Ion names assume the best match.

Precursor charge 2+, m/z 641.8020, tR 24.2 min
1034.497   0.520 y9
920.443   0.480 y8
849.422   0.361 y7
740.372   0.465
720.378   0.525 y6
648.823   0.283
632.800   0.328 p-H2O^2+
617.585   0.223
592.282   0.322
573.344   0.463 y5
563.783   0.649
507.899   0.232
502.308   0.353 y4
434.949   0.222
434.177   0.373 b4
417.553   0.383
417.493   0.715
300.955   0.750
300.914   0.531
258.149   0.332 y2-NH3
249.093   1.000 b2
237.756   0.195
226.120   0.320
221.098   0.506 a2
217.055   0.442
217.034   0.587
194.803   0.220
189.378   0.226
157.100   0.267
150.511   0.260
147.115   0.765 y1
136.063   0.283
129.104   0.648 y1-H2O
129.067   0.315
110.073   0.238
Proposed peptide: M(+15.99)TNAEM(+15.99)ANIQK
Estimated probability: 99%
Modifications: oxidation on M1 and oxidation on M6
Matched intensity: 45%
Measured neutral mass: 1281.589 Da
Stretches of unproven order: M1-T2, N8-Q10

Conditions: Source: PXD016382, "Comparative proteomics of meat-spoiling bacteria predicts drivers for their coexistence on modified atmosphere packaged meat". Experimental condition: material: bacterial cells; medium: meat simulation medium; time: exponential growth phase. The proteins underwent trypsin digestion. Instrument and fragmentation method: Q Exactive HF-X, HCD.